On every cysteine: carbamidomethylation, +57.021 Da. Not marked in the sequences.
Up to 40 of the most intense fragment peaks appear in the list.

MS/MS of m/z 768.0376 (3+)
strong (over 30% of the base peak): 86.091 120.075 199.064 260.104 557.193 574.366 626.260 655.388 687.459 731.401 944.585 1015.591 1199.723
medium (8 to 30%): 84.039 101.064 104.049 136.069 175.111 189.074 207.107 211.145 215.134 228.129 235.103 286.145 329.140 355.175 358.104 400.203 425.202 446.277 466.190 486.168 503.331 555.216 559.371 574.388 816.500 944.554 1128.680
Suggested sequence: ESFS[Phospho]PSEMQAIAQELASLRK
ID confidence: 70%
Other candidates: ES[Phospho]FSPSEMQAIAQELASLRK, 10%; ESFSPS[Phospho]EMQAIAQELASLRK, 5%
Same sequence; the site is what is uncertain.
From protein: UPF0435 protein YfkK (yfkK, O35019); Protein positions: 52-71; Species: Bacillus subtilis; Measured neutral mass: 2301.091 Da
Annotation (first sequence): y4 at 503.331, y5 at 574.366, y12-H2O^2 at 655.388, y6 at 687.459, y7 at 816.500, y8 at 944.554, y9 at 1015.591, y10 at 1128.680, y11 at 1199.723

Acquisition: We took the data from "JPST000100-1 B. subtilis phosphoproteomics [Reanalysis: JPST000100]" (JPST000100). The sample was taken from Bacillus subtilis. Sample conditions: extract: phosphopeptide enrichment. Cleavage enzyme: trypsin. Measurements were performed with TripleTOF 5600 as the instrument.